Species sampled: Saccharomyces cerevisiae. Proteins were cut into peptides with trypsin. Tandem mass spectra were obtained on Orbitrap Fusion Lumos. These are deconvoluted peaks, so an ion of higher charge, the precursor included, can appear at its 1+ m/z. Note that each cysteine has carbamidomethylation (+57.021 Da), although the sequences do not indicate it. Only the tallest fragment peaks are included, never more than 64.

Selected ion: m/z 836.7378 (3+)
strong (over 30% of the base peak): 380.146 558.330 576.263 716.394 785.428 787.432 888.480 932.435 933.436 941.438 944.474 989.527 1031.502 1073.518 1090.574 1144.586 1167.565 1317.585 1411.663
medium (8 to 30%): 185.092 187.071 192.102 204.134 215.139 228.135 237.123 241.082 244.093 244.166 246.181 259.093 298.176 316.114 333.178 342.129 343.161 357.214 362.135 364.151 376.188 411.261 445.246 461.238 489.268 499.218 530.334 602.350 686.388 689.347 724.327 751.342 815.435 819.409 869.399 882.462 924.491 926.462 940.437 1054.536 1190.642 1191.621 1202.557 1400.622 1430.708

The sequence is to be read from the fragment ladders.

With a charge of 3+, the precursor at m/z 836.7378 amounts to 2507.192 Da as a neutral molecule.

For the y series, read from the C-terminus and start from water plus a proton (19.018):
y2 246.181: +227.163 = a gap that may be K + V (this step gives no order)
y4 489.268: +243.087 = a gap that may be D + Q, or E + N, or G + W (this step gives no order)
y5 602.350: +113.082 = L/I
y6 716.394: +114.044 = N
y7 787.432: +71.038 = A
y8 888.480: +101.048 = T
y9 989.527: +101.047 = T
y10 1090.574: +101.047 = T
y11 1191.621: +101.047 = T
Going from the last y ion to the whole peptide (MH+): 1316.58 = a gap that this step does not resolve

b-ion series, N-terminus onward, starting at 1.007 (a proton):
b? 445.246: +444.239 = a gap that this step does not resolve
b? 558.330: +113.084 = L/I
b? 686.388: +128.058 = Q
b? 815.435: +129.047 = E
b? 944.474: +129.039 = E
b? 1073.518: +129.044 = E
b? 1202.557: +129.039 = E
b? 1317.585: +115.028 = D

Combined: <444.239>LQEEEEDTTTTANL<243.087><227.163>. These steps give only the mass of each gap. Read L as L or I.

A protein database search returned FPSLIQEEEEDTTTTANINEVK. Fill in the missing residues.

FPSL weighs 444.237, for the gap of 444.239.
NE weighs 243.086, for the gap of 243.087.
VK weighs 227.163, for the gap of 227.163.
Its calculated mass is 2507.192 Da, and the precursor gives 2507.192.

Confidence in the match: high, 90%
Competing matches: PFSLIQEEEEDTTTTANINEVK (very low, 5%)
Peak identities (first sequence): 246.181 y2 | 489.268 y4 | 602.350 y5 | 716.394 y6 | 787.432 y7 | 888.480 y8 | 989.527 y9 | 1090.574 y10 | 1191.621 y11 | 445.246 b4 | 558.330 b5 | 686.388 b6 | 815.435 b7 | 944.474 b8 | 1073.518 b9 | 1202.557 b10 | 1317.585 b11 | 357.214 y3-18 | 926.462 b8-18 | 1400.622 b12-18 | 530.334 a5 | 185.092 int PS | 228.135 int NI | 241.082 int EE-18 | 244.093 int NE | 259.093 int EE | 298.176 int PSL | 343.161 int NEV | 411.261 int PSLI